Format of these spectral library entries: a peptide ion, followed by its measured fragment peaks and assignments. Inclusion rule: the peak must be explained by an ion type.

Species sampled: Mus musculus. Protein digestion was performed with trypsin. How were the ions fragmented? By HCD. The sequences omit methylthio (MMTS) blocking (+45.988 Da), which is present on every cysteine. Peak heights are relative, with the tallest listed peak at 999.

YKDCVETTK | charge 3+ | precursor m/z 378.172
147.1130(929) y1; 175.1079(128) y3 2+; 185.0923(93) internal TT-H2O; 203.1027(121) internal TT; 230.1501(220) y2-H2O;
237.0365(103) internal DC-CO; 244.1292(81) internal KD; 248.1606(688) y2; 265.0313(128) internal DC; 292.1658(147) b2;
349.2084(720) y3; 407.1924(198) b3; 460.2403(999) y4-H2O; 476.2155(80) y8-H2O 2+; 478.2505(748) y4;
556.1895(289) b4; 655.2587(82) b5; 841.3428(87) y7
Estimated probability: 99%

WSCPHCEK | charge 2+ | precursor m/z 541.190
84.0451(155) Imm-E-H2O; 84.0814(257) Imm-K-NH3; 102.0552(122) Imm-E; 110.0716(301) Imm-H; 129.1024(362) y1-H2O;
130.0868(158) y1-NH3; 147.1129(264) y1; 159.0918(999) Imm-W; 256.1078(51) b2-H2O; 258.1446(45) y2-H2O;
274.1183(91) b2; 276.1551(43) y2; 425.1522(124) y3; 532.6755(313) prec-NH3 2+; 562.2120(137) y4;
659.2645(283) y5; 808.2626(134) y6; 895.2913(262) y7
Estimated probability: 99%